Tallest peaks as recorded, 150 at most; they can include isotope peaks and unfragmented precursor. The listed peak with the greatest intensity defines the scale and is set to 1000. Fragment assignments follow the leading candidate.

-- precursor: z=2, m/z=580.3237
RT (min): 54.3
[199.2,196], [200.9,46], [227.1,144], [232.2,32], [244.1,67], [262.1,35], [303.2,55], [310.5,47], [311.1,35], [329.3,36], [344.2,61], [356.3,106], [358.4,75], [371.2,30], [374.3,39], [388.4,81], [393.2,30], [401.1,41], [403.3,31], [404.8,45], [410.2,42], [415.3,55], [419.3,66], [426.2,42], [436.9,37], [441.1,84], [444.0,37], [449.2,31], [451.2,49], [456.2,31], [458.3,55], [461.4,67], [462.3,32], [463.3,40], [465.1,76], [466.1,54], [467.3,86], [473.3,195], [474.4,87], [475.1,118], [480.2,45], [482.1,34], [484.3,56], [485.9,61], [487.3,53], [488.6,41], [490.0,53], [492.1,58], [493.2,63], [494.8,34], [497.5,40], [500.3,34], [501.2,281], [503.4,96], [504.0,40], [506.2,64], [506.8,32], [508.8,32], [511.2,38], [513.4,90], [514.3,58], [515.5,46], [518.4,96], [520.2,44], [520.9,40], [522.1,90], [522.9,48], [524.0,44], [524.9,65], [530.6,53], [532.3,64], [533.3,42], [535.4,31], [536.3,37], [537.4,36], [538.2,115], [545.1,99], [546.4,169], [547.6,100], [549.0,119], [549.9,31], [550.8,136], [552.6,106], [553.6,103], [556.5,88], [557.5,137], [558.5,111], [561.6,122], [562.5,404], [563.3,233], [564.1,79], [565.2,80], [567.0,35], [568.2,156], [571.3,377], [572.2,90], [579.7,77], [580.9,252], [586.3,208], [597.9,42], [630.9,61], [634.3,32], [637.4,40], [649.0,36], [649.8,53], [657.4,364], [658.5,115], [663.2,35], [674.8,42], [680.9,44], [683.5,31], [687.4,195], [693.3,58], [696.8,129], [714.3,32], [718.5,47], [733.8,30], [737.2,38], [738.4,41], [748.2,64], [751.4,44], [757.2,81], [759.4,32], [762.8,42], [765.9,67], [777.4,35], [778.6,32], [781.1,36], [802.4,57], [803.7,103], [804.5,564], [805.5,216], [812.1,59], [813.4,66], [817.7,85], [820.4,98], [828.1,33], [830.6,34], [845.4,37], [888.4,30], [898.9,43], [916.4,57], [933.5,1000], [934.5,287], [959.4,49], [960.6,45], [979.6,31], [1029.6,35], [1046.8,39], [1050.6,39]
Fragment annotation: a2 at 199.2, b2 or y2-NH3 at 227.1, y2 at 244.1, b3 at 356.3, y8++ at 467.3, y4 at 473.3, b4 at 503.4, precursor-H2O++ at 571.3, y5 at 586.3, y6 at 657.4, y6 13C at 658.5, b6 at 687.4, b7 at 802.4, y7 at 804.5, y7 13C at 805.5, y8 at 933.5, y8 13C at 934.5
Ranking:
1. IIEFALDNPK, 99%
PTMs: none
Monoisotopic mass: 1158.6285 Da
Intensity explained: 33%
Bond coverage: 7 of 9
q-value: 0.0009
Protein match: Radical SAM core domain-containing protein (GRAN_1928, A0A4Q0T8X0)
Residues: 326-335
Order taken from the database: P9-K10

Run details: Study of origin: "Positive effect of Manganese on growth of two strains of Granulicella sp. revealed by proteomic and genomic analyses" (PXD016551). Organism: Granulicella sp. The sample: strain: WH15; genome: CP042596; material: cells (cytosolic protein extract); time: day 4 of growth; medium: PSYL5 medium. Digestion: trypsin. Instrument = LTQ Orbitrap Velos; fragmentation = CID. Fragment masses are of low resolution, good to about 0.5 m/z.